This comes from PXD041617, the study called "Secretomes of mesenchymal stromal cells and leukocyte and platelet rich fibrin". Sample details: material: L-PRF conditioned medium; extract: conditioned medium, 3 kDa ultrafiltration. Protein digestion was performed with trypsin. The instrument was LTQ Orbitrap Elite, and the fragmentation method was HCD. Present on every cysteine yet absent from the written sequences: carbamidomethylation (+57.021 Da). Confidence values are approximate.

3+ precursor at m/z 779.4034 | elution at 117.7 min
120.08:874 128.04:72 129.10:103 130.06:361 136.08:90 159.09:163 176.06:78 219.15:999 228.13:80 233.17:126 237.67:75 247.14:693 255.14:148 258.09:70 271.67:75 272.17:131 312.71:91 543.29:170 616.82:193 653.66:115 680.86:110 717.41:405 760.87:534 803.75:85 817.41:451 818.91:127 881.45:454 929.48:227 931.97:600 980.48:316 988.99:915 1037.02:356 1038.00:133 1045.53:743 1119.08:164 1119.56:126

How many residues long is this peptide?
Residues: 20.

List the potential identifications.
VFLNTQLCQFRPDAFGGLPR
Reliability: confident, 99%
Not ruled out: none

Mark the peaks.
ion	m/z
imm(F)	120.08
a(2)	219.15
internal LN	228.13
b(2)	247.14
y(2)-NH3	255.14
y(2)	272.17
y(10)++	543.29
y(11)++	616.82
y(12)++	680.86
y(7)	717.41
y(13)++	760.87
y(14)++	817.41
y(15)++	881.45
y(9)	929.48
y(16)++	931.97
y(17)-NH3++	980.48
y(17)++	988.99
y(18)-NH3++	1037.02
y(18)++	1045.53
y(19)++	1119.08

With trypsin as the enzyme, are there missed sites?
None.